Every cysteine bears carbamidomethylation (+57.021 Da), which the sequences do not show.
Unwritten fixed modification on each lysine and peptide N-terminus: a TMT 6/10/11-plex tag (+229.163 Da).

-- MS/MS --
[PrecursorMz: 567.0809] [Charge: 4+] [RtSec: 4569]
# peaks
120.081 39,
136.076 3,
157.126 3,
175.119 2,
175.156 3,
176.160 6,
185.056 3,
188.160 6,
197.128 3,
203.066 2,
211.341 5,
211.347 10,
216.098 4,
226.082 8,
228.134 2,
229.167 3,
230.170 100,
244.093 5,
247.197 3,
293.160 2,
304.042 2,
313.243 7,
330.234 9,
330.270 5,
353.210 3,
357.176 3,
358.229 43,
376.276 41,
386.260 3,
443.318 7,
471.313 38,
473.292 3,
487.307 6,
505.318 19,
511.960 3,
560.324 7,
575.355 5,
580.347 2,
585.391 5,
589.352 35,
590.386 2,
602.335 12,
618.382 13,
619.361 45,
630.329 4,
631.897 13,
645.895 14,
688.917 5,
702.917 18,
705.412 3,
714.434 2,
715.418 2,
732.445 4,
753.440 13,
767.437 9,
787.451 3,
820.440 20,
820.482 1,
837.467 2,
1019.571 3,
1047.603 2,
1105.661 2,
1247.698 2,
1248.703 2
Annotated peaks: 376.276 y1+ +K, 505.318 y2+ +E, 619.361 y3+ +N, 732.445 y4+ +I, 358.229 b1+ +Q, 471.313 b2+ +L, 618.382 b3+ +F, 705.412 b4+ +S, 820.440 b5+ +D, 589.352 b6++ +K, 645.895 b7++ +L, 702.917 b8++ +N, 767.437 b9++ +E, 487.307 y2-H2O+, 602.335 y3-NH3+, 714.434 y4-H2O+, 715.418 y4-NH3+, 580.347 b6-H2O++, 330.234 a1+, 443.318 a2+, 590.386 a3+, 185.056 int. SD-H2O, 203.066 int. SD, 216.098 int. NE-CO, 226.082 int. NE-H2O, 228.134 int. LN, 244.093 int. NE, 357.176 int. LNE, 473.292 int. DK, 560.324 int. SDK, 585.391 int. KLN, 120.081 Imm-F, 230.170 tag ion
Peptide matches:
  QLFSDKLNEINEK (almost certain, 99%)
Formula: C93[13C]12H172N21[15N]3O30
From protein: Carbamoyl-phosphate synthase [ammonia], mitochondrial (Cps1, Q8C196)
Position in protein: 548-560
Observed mass: 2264.294 Da

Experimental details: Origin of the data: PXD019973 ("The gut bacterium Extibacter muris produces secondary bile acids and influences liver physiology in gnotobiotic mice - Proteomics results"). Sample source (organism): Mus musculus. Recorded for this sample: material: liver. Digestion enzyme: trypsin. MS/MS acquired on Q Exactive HF.